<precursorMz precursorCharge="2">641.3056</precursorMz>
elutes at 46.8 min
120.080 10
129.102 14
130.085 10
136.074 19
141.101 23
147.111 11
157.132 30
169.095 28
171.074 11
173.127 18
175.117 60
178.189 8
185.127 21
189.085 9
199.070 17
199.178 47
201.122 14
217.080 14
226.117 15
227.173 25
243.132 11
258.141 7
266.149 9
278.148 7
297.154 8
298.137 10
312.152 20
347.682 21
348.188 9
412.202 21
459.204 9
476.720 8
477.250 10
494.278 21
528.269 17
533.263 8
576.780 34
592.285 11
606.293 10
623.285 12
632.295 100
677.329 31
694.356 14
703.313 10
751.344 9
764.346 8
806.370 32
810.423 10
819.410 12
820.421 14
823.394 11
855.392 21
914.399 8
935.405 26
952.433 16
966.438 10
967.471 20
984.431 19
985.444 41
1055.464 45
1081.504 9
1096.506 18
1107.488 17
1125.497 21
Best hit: ESLEEAEYRR, 99%
Modifications: none | Theoretical neutral mass: 1280.5997 Da | Precursor error: -2.4 ppm | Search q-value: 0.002 | Neutral mass: 1280.597 Da | Termini: one end was not made by the enzyme
Peak annotations: 136.074 Y immonium; 173.127 internal SL-28; 175.117 y1; 189.085 a2; 199.070 b2-18; 201.122 internal SL; 217.080 b2; 243.132 internal LE; 312.152 b3-18; 347.682 y5^2; 412.202 y6^2; 459.204 b4; 476.720 y7^2; 477.250 y3-17; 494.278 y3; 533.263 y8^2; 576.780 y9^2; 606.293 y4-17; 632.295 parent-18^2; 677.329 y5-17; 694.356 y5; 806.370 y6-17; 823.394 y6; 935.405 y7-17; 952.433 y7; 1107.488 b9

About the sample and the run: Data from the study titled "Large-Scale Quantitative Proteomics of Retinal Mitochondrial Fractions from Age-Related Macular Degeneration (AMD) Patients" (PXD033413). The material is from Homo sapiens. Protein cleavage by trypsin. Instrument of acquisition: Orbitrap Fusion Lumos.